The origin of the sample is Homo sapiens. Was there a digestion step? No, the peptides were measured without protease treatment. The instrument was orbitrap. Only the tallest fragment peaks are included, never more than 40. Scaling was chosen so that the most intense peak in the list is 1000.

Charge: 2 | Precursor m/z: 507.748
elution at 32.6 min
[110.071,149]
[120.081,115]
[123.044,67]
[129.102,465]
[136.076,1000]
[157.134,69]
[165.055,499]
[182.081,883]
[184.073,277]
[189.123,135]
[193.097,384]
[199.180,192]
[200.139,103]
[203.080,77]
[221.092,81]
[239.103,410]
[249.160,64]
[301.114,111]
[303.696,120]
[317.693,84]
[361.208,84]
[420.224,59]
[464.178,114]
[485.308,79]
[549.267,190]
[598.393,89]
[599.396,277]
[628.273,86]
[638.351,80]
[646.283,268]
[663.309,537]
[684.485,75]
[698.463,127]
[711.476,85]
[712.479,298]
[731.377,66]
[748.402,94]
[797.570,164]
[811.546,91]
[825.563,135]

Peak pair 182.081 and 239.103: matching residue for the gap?
The residue matching the gap of 57.022 is glycine (G), residue mass 57.021.

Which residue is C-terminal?
The residue is tyrosine (Y).

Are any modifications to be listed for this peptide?
None to report.

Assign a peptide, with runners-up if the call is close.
{"KAYGENIGY": "99%"}

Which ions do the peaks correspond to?
y1: 182.081
y2: 239.103
b2: 200.139
b4: 420.224
b5: 549.267
b6: 663.309
y2-H2O: 221.092
b6-NH3: 646.283
GEN internal: 301.114
YGEN internal: 464.178
imm(Y): 136.076

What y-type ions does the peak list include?
y1 and y2.

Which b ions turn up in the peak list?
b2, b4, b5 and b6.

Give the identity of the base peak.
The peak at m/z 136.076 comes from imm(Y), that is, the immonium ion of tyrosine.

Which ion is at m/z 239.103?
Assignment for m/z 239.103: y2, i.e. the last 2 residues (GY), charge 1+.